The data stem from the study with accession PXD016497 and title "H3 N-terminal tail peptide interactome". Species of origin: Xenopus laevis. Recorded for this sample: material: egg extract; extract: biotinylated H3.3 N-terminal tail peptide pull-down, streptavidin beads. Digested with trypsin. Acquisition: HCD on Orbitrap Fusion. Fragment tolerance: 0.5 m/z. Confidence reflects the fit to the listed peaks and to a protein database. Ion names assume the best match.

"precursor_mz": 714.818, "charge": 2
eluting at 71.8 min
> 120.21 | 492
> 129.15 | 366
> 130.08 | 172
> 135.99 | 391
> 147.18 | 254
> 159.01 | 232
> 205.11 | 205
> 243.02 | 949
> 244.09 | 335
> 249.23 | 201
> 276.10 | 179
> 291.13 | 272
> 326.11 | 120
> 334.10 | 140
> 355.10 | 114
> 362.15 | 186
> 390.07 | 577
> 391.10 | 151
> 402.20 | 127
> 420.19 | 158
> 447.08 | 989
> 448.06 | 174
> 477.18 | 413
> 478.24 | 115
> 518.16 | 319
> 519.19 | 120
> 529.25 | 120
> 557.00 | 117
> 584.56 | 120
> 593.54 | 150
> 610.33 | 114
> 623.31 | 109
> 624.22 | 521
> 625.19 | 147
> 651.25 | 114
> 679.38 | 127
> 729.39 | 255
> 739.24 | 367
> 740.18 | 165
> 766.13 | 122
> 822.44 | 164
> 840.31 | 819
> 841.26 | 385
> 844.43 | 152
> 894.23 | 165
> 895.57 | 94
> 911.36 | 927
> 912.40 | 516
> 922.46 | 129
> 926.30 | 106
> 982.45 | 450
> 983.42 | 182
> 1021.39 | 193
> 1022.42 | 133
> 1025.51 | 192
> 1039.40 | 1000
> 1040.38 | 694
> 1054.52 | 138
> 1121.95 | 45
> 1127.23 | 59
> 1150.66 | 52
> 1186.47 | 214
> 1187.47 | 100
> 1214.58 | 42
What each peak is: 147.18 [y1+] | 291.13 [y3+] | 420.19 [y4+] | 477.18 [y5+] | 624.22 [y6+] | 739.24 [y7+] | 840.31 [y8+] | 911.36 [y9+] | 982.45 [y10+] | 1039.40 [y11+] | 1186.47 [y12+] | 243.02 [b2+] | 390.07 [b3+] | 447.08 [b4+] | 518.16 [b5+] | 402.20 [y4-H2O+] | 1021.39 [y11-H2O+] | 362.15 [a3+] | 120.21 [Imm-F] | 391.10 [b3+ M+1] | 448.06 [b4+ M+1] | 478.24 [y5+ M+1] | 519.19 [b5+ M+1] | 625.19 [y6+ M+1] | 740.18 [y7+ M+1] | 841.26 [y8+ M+1] | 912.40 [y9+ M+1] | 983.42 [y10+ M+1] | 1040.38 [y11+ M+1] | 1187.47 [y12+ M+1]
ID: [Acetyl]-AEFGAATDFGEGSK
Confidence: very high
PTMs: acetylation on the N-terminus; Chemical formula: C62H89N15O24; Share of listed intensity explained: 69%; Bond coverage: 11 of 13; Organism: Xenopus laevis; Observed mass: 1427.621 Da